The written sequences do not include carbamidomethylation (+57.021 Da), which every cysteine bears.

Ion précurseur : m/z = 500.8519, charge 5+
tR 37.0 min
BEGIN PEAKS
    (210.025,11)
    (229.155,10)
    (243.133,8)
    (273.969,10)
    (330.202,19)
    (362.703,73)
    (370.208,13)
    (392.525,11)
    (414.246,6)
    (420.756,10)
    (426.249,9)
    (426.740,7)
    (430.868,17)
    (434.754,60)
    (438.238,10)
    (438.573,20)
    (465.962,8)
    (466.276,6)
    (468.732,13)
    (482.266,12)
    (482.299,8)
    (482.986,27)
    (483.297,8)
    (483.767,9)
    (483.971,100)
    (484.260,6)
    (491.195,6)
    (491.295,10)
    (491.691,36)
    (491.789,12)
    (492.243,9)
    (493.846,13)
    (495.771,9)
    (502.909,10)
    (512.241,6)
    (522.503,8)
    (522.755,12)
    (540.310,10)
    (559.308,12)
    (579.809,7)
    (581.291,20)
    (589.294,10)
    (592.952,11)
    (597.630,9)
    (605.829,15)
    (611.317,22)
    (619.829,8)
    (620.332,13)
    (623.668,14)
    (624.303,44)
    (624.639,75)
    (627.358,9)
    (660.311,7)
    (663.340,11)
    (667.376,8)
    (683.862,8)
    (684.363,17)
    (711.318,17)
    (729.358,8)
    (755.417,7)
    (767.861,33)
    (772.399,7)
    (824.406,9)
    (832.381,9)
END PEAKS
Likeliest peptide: RKEPNFKCDDMIIEAKKGSSF - 0.90
Intensity explained: 22%
Backbone bonds with an ion: 7 of 20
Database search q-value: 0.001
Protein: 38 kDa ribosome-associated protein (Rap38, Q6Y682)
Species: Chlamydomonas reinhardtii
Neutral mass: 2499.223 Da
Residues whose order the peaks leave open: R1-E3, P4-D9, A15-F21
What each peak is: y7^2 = 362.703 | b9^3 = 392.525 | b3 = 414.246 | b10^3 = 430.868 | y9^2 = 483.767 | b12^3 = 512.241 | y10^2 = 540.310 | b14^3 = 592.952 | y11^2 = 605.829 | y12^2 = 663.340 | b11^2 = 711.318 | b12^2 = 767.861 | b13^2 = 824.406

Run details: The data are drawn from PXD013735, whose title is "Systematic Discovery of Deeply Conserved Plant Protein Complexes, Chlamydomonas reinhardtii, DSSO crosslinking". The biological source of the sample is Chlamydomonas reinhardtii. Recorded for this sample: run type: fraction series; strain: UTEX 90; material: whole-cell native extract; treatment: DSSO crosslinking (0.5 mM, 1 hour); extract: size exclusion chromatography fraction of native extract; fraction: SEC fraction 15. Proteins were proteolysed with chymotrypsin. How were the spectra acquired? On Orbitrap Fusion Lumos, using CID.